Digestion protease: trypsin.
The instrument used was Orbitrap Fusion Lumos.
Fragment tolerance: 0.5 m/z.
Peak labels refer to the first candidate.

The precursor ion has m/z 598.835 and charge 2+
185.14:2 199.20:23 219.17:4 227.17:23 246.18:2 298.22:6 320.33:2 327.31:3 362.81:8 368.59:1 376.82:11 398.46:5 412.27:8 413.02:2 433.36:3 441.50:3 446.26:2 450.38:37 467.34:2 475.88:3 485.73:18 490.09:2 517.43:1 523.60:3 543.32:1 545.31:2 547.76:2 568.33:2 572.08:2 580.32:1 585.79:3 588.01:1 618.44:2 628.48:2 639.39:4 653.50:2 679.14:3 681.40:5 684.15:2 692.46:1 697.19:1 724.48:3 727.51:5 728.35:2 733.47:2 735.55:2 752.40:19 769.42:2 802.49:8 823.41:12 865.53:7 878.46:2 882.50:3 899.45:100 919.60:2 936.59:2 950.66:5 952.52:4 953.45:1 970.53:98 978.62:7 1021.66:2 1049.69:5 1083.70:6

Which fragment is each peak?
a2 = 199.20 | y2 = 219.17 | b2 = 227.17 | b3 = 298.22 | y8^2 = 450.38 | y9^2 = 485.73 | y6-H2O = 727.51 | y7 = 802.49 | b8 = 865.53 | y8-NH3 = 882.50 | y8 = 899.45 | a9 = 950.66 | y9-H2O = 952.52 | y9 = 970.53 | b9 = 978.62 | b10 = 1049.69 | y10 = 1083.70

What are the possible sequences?
LIAPGREQLAE (prob. 99%)

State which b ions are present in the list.
b2, b3, b8, b9 and b10.

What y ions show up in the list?
y2, y7, y8, y9 and y10.

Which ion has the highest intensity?
The peak at m/z 899.45 belongs to y8, i.e. the last 8 residues (PGREQLAE), charge 1+.

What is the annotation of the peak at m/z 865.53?
At m/z 865.53: b8, corresponding to the first 8 residues (LIAPGREQ), charge 1+.